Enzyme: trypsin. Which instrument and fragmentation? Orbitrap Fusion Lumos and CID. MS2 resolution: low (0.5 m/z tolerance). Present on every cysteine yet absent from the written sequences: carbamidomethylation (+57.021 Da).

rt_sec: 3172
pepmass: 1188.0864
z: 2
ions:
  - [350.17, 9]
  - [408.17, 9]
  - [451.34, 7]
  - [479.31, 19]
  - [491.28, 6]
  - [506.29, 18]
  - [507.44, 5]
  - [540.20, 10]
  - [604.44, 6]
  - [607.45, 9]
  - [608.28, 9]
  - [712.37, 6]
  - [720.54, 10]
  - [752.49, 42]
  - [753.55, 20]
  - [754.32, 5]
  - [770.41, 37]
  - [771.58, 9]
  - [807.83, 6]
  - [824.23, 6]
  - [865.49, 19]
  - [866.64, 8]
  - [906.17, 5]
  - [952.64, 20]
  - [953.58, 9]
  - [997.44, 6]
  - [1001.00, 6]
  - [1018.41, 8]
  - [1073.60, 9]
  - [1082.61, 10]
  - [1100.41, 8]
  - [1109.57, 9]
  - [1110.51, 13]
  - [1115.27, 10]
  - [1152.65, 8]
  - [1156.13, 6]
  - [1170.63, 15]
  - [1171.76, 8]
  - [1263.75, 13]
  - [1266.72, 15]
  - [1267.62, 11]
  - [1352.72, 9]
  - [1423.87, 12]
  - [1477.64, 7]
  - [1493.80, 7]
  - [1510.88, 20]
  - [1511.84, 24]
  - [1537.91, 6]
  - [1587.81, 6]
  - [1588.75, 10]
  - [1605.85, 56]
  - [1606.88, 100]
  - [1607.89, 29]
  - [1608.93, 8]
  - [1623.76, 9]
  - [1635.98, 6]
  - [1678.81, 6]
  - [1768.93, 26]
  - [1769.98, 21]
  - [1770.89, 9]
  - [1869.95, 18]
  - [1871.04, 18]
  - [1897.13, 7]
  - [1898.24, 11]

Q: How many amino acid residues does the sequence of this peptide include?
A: Length: 20 residues.

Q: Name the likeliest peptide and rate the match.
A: VLHEKYPELNEASPFDMIDK [0.99]

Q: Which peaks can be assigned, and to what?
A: b3 (350.17), a4 (451.34), b4 (479.31), y4 (506.29), y4 isotope (507.44), y5-NH3 (604.44), b5 (607.45), b12^2+ (712.37), b6-H2O (752.49), b6 (770.41), b6 isotope (771.58), y7 (865.49), y7 isotope (866.64), y8 (952.64), y8 isotope (953.58), b17^2+ (1001.00), b9 (1109.57), b19^2+ (1115.27), y10 (1152.65), y11 (1266.72), y11 isotope (1267.62), b11 (1352.72), b12 (1423.87), b13-NH3 (1493.80), b13 (1510.88), y14-H2O (1587.81), y14-NH3 (1588.75), y14 (1605.85), y15 (1768.93), y15 isotope (1769.98), b16 (1869.95), b16 isotope (1871.04), y16 (1897.13)

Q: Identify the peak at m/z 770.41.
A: The ion b6 gives the peak at m/z 770.41; it corresponds to the first 6 residues (VLHEKY), charge 1+.

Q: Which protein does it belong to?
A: Elongation factor Tu (tuf, A0A9X5LVN5), residues 35 to 54.